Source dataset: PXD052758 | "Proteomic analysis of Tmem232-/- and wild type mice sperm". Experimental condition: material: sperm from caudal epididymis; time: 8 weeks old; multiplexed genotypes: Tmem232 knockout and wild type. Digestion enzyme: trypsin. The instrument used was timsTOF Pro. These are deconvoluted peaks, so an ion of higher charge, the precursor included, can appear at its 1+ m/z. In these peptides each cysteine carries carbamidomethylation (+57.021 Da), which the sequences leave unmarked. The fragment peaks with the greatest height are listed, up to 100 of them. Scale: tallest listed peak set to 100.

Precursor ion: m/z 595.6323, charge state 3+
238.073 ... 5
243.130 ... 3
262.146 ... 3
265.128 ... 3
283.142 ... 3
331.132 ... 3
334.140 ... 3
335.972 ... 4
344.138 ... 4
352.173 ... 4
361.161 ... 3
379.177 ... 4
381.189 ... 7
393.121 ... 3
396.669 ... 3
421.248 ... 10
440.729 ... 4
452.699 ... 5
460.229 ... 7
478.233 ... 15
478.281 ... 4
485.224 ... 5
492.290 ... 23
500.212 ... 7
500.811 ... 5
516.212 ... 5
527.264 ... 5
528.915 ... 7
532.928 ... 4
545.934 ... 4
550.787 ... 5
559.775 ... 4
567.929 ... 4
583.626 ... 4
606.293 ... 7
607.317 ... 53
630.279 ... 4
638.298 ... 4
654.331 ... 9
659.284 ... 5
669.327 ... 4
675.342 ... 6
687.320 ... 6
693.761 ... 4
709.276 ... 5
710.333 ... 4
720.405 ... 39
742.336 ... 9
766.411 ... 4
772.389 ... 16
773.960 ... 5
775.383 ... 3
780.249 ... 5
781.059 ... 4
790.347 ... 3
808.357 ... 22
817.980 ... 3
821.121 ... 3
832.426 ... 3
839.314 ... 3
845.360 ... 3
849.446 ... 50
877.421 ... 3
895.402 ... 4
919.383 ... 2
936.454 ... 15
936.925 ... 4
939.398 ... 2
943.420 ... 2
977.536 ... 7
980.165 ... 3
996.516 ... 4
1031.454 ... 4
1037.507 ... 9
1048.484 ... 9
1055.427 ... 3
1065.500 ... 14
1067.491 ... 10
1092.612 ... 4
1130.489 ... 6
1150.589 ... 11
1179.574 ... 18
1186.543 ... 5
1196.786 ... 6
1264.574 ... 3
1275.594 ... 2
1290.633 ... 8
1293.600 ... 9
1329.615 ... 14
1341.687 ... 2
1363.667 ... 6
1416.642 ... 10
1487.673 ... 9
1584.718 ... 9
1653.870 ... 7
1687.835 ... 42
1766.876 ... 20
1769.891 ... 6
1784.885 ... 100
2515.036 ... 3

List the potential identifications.
PGSHVQSDKEIDAFVR [99%]

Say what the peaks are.
y3 421.248 | y4 492.290 | y5 607.317 | y6 720.405 | y7 849.446 | y8 977.536 | y11^2 654.331 | y13^2 772.389 | y15 1687.835 | b4 379.177 | b5 478.233 | b6 606.293 | b8 808.357 | b9 936.454 | b10 1065.500 | b12 1293.600 | y7-NH3 832.426 | y11-NH3 1290.633 | b4-H2O 361.161 | b5-H2O 460.229 | b8-H2O 790.347 | b10-NH3 1048.484 | b12-H2O 1275.594 | b12-H2O^2 638.298 | precursor 1784.885 | DAF internal 334.140 | GSHV internal 381.189